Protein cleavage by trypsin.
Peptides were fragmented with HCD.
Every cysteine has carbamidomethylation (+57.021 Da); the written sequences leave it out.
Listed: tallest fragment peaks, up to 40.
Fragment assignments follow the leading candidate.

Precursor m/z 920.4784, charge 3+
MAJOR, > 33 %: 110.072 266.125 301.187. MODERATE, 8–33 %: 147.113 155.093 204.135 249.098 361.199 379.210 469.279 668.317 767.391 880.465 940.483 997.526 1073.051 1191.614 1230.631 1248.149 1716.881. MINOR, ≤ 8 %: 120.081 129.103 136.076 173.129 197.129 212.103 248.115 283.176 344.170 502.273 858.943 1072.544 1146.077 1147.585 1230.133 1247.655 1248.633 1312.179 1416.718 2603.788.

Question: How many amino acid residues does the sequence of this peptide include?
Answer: 25 residues.

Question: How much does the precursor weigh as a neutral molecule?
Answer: Result 2758.413 Da; calc: (m/z − 1.00728) × 3.

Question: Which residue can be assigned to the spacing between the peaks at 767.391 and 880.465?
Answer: Difference 113.074, in line with leucine or isoleucine (L/I) (residue mass 113.084).

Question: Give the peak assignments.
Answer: 147.113 [y1 +K]; 204.135 [y2 +G]; 301.187 [y3 +P]; 469.279 [y5 +PA]; 940.483 [y17++]; 1147.585 [y21++]; 1247.655 [y23++ +IS]; 266.125 [b2 +HQ]; 379.210 [b3 +I]; 668.317 [b6 +SMA]; 767.391 [b7 +V]; 880.465 [b8 +I]; 1716.881 [b15]; 858.943 [b15++]; 1072.544 [b19++]; 1146.077 [b20++ +F]; 1230.133 [b22++ +PA]; 129.103 [y1-H2O]; 283.176 [y3-H2O]; 248.115 [b2-H2O]; 249.098 [b2-NH3]; 361.199 [b3-H2O]; 110.072 [H immonium]; 120.081 [F immonium]; 136.076 [Y immonium]; 1073.051 [b19++ isotope]

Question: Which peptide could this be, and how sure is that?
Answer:
- HQISMAVIYPFMQGLREAAFPAPGK	99%

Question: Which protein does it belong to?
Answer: DENN domain-containing protein 2D (DENND2D, Q9H6A0), residues 177 to 201.

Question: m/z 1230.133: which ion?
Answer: m/z: 1230.133 | Ion: b22++ | Description: the first 22 residues (HQISMAVIYPFMQGLREAAFPA), charge 2+

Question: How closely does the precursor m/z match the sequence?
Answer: Against the calculated m/z of 920.4769, the error is +1.7 ppm.